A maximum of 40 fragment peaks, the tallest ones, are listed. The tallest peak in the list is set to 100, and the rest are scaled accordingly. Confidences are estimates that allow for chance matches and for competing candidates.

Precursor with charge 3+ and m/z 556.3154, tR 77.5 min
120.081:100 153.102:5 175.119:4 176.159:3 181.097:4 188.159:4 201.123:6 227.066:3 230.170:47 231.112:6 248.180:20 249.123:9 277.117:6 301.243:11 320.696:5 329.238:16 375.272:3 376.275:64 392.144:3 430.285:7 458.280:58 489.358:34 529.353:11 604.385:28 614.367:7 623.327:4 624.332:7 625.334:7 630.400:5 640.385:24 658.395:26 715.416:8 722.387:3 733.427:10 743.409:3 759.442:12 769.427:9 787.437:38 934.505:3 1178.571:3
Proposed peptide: [+229.1629]-VEVTEFEDIK[+229.1629] (almost certain, 99%)
Theoretical neutral mass: 1665.9231 Da; Mass error: +0.8 ppm; Explained intensity: 86%; Bonds covered: 8 of 9; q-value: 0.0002; Order not shown by the fragments: V3-T4
Matched peaks: 376.275 = y1 +K[+229.1629] | 489.358 = y2 +I | 604.385 = y3 +D | 733.427 = y4 +E | 329.238 = b1 +[+229.1629]-V | 458.280 = b2 +E | 658.395 = b4 +VT | 787.437 = b5 +E | 934.505 = b6 +F | 1178.571 = b8 +ED | 715.416 = y4-H2O | 640.385 = b4-H2O | 769.427 = b5-H2O | 301.243 = a1 | 430.285 = a2 | 529.353 = a3 | 630.400 = a4 | 759.442 = a5 | 201.123 = internal VT | 249.123 = internal EF-CO | 277.117 = internal EF | 392.144 = internal FED | 120.081 = Imm-F | 230.170 = cleaved tag

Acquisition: The sample was prepared from Homo sapiens. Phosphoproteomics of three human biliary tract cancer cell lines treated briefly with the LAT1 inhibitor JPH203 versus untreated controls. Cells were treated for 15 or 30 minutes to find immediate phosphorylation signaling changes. Conditions of this sample: material: biliary tract cancer cells; strain: KKU-213; time: 30 min; extract: Fe(III)-IMAC phosphopeptide enrichment. Enzyme: trypsin. Instrument | Q Exactive.